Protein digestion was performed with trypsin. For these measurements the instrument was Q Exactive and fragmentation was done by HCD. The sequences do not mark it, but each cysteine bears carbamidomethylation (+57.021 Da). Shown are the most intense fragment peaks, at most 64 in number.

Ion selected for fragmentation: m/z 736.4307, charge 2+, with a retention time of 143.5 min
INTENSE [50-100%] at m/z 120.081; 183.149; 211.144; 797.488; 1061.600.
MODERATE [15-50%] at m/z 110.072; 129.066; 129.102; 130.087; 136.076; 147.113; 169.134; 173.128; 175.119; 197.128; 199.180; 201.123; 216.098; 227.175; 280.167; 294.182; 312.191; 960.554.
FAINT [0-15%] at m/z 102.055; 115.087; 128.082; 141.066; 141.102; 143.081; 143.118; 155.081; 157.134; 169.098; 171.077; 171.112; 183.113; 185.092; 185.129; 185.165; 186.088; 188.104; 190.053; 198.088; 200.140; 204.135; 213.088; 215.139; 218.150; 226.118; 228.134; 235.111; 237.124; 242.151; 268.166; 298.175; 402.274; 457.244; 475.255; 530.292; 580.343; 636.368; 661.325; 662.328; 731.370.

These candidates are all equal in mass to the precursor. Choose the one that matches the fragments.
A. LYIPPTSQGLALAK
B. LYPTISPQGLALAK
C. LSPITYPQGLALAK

Option C: LSPITYPQGLALAK. Matched b and y ions by option: 3 for A, 5 for B and 9 for C.

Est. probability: 0.99
Peaks accounted for:
y1 +K	147.113
y2 +A	218.150
y4 +AL	402.274
y8	797.488
y9 +Y	960.554
y10 +T	1061.600
y12^2+ +PI	636.368
b2 +LS	201.123
b3 +P	298.175
y1-18	129.102
y1-17	130.087
y2-18	200.140
b2-18	183.113
b3-18	280.167
a2	173.128
int. GLA	242.151
int. PIT-18	294.182
int. PIT	312.191
int. PITY	475.255
int. PQGLAL	580.343
immonium Y	136.076